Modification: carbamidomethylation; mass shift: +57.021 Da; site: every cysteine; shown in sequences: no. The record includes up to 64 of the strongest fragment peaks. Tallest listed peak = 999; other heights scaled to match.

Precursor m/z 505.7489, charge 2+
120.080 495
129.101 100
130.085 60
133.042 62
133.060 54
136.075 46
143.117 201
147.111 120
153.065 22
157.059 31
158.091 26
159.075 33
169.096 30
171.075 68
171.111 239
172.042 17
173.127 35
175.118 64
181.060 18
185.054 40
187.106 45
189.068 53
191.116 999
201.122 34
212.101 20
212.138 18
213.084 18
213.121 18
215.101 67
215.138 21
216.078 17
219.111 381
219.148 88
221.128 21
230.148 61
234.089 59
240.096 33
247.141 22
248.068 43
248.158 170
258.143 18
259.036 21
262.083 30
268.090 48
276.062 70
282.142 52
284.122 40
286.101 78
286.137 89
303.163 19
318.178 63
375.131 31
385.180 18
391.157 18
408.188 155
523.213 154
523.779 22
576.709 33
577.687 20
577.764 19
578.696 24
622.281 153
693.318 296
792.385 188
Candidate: AFVAVDCTK
Confidence in the match: 0.99
Lower-ranked matches: n/a
Precursor error: -6.9 ppm
Backbone bonds with an ion: 7 of 8
Protein match: Protein disulfide isomerase family A, member 5 (MGAL_10B034982, A0A8B6H751)
Protein positions: 362-370
Taxon: Mytilus galloprovincialis
Matched peaks: {"a2+": 191.116, "imm F": 120.080, "b2+": 219.111, "y6+": 693.318, "internal VA": 171.111, "internal VA-CO": 143.117, "y7+": 792.385, "y2+": 248.158, "y3+": 408.188, "y4+": 523.213, "y5+": 622.281, "y1+": 147.111, "y1-H2O+": 129.101, "internal AVD": 286.137, "internal FV-CO": 219.148, "internal DC": 276.062, "internal VD": 215.101, "b3+": 318.178, "imm C(cam)": 133.042, "y2-H2O+": 230.148, "y1-NH3+": 130.085, "internal CT-CO": 234.089, "internal VD-CO": 187.106, "internal DC-CO": 248.068, "internal VDC": 375.131, "internal CT": 262.083, "internal FV": 247.141, "y3-NH3+": 391.157}

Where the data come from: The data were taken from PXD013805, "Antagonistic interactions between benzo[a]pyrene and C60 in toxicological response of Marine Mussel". Species sampled: Mytilus galloprovincialis. Marine mussels were exposed for 3 days to benzo[a]pyrene, fullerene (nC60) or mixtures of benzo[a]pyrene with 1 mg/L nC60, against a DMSO vehicle control, to study the interaction of the two contaminants. Label-free shotgun proteomics of digestive gland tissue (3 pooled mussels per replicate) was used alongside DNA damage biomarkers and chemical uptake measurements. Proteins were digested with trypsin. The peptides were measured on LTQ Orbitrap Velos.